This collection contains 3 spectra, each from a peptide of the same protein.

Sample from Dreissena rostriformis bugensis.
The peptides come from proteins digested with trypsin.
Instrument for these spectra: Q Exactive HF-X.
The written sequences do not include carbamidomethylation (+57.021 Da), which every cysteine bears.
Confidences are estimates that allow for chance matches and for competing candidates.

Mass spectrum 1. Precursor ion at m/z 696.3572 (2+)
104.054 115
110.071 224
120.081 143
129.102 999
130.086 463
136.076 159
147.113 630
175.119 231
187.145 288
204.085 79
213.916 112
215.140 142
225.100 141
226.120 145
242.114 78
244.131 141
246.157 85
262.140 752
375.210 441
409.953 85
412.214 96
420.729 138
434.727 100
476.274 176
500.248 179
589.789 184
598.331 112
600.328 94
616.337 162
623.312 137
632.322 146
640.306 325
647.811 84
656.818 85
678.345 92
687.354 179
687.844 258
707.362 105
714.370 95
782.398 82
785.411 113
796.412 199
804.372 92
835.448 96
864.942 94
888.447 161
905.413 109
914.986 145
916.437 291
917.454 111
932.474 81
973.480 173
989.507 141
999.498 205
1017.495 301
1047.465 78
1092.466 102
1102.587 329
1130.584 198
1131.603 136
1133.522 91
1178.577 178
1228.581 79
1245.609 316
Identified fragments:
* 147.113 = y1 +K
* 262.140 = y2 +D
* 476.274 = y4 +TI
* 678.345 = y6 +AM
* 600.328 = b4
* 714.370 = b5 +N
* 785.411 = b6 +A
* 916.437 = b7 +M
* 1017.495 = b8 +T
* 1130.584 = b9 +I
* 1245.609 = b10 +D
* 623.312 = b10^2+
* 129.102 = y1-18
* 130.086 = y1-17
* 244.131 = y2-18
* 999.498 = b8-18
* 500.248 = b8-18^2+
* 1228.581 = b10-17
* 989.507 = a8
* 1102.587 = a9
* 687.354 = prec-18^2+
* 687.844 = prec-17^2+
* 104.054 = Imm-M
Putative peptide: RKWENAMTIDK, very strong

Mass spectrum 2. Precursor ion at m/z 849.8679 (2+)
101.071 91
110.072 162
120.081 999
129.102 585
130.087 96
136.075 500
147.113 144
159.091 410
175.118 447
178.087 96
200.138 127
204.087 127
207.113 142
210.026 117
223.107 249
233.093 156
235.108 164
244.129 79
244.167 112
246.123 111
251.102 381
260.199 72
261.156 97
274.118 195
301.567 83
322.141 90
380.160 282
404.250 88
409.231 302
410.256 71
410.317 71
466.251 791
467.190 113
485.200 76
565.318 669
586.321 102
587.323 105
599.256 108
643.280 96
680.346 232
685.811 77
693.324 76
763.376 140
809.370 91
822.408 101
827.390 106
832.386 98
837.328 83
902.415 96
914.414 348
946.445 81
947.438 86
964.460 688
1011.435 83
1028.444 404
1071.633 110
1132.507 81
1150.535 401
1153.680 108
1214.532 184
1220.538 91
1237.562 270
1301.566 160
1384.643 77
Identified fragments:
* 175.118 = y1 +R
* 409.231 = y3 +PH
* 466.251 = y4 +G
* 565.318 = y5 +V
* 680.346 = y6 +D
* 914.414 = y8 +SM[+15.9949]
* 1214.532 = y10 +WN
* 1301.566 = y11 +S
* 251.102 = b2 +YS
* 485.200 = b4 +FS
* 809.370 = y7-18
* 964.460 = y9-64
* 1011.435 = y9-17
* 1150.535 = y10-64
* 599.256 = y10-17^2+
* 1237.562 = y11-64
* 1384.643 = y12-64
* 233.093 = b2-18
* 380.160 = b3-18
* 467.190 = b4-18
* 223.107 = a2
* 207.113 = internal-SF-28
* 235.108 = internal-SF
* 246.123 = internal-SW-28
* 274.118 = internal-SW
* 322.141 = internal-SFS
* 110.072 = Imm-H
* 120.081 = Imm-F
* 136.075 = Imm-Y
* 159.091 = Imm-W
Putative peptide: YSFSWNSM[+15.9949]DVGPHR, very strong

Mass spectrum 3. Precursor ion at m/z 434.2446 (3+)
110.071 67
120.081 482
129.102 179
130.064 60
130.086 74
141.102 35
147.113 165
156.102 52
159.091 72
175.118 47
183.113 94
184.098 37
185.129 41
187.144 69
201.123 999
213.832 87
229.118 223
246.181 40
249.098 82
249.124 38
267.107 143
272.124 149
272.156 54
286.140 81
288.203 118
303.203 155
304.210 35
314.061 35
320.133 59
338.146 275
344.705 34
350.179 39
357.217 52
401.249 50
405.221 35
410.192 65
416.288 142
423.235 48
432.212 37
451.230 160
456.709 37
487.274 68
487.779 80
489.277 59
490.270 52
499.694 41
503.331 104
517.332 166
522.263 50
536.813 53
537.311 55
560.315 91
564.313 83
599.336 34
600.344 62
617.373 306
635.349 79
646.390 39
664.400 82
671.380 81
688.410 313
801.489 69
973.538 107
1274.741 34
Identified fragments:
* 147.113 = y1 +K
* 503.331 = y4 +SIR
* 617.373 = y5 +N
* 688.410 = y6 +A
* 344.705 = y6^2+
* 801.489 = y7 +L
* 401.249 = y7^2+
* 973.538 = y9 +GD
* 487.274 = y9^2+
* 536.813 = y10^2+ +V
* 229.118 = b2 +DL
* 129.102 = y1-18
* 130.086 = y1-17
* 600.344 = y5-17
* 671.380 = y6-17
* 201.123 = a2
* 272.124 = internal-VGD
* 286.140 = internal-GDL
* 487.779 = y9^2+ isotope
* 537.311 = y10^2+ isotope
Putative peptide: DLVGDLANSIRK, very strong
Probable second peptide in the scan: EHALLAFTLGVK, 3+, precursor 433.59. Ions: y2 246.181, b2 267.107, y3 303.203, b3 338.146, y4 416.288, b4 451.230, y5 517.332, b5 564.313, b6 635.349, y6 664.400

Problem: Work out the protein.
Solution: alpha-L-fucosidase (DPMN_005268, A0A9D4MPY1, Dreissena polymorpha).

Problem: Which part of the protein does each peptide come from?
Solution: YSFSWNSMDVGPHR (121-134), DLVGDLANSIRK (135-146), RKWENAMTIDK (264-274).

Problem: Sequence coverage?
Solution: Out of 302 residues, 37; that is 12%.